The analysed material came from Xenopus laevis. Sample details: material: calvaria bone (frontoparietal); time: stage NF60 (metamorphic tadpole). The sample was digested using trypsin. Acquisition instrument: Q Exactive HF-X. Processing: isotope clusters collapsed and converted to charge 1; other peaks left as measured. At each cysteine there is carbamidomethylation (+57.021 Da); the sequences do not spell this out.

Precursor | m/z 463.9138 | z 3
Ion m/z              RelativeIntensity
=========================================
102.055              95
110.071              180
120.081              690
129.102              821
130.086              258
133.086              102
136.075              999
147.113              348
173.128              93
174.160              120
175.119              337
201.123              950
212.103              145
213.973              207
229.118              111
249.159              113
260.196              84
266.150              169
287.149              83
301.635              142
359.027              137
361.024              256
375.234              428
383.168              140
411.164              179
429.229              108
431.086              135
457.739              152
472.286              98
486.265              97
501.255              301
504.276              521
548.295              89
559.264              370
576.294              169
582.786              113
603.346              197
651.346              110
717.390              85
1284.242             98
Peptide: KWFNPNVESLR (firm, 99%)
PTMs: none
Elemental formula: C64H96N18O17
Calculated monoisotopic mass: 1388.7201 Da
Precursor error: -0.4 ppm
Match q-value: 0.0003
Explained peaks:
ion	m/z
immonium E	102.055
immonium F	120.081
y1	175.119
y3	375.234
y4-H2O	486.265
y4	504.276
a4	548.295
b4-NH3	559.264
b4	576.294
y5	603.346
y6	717.390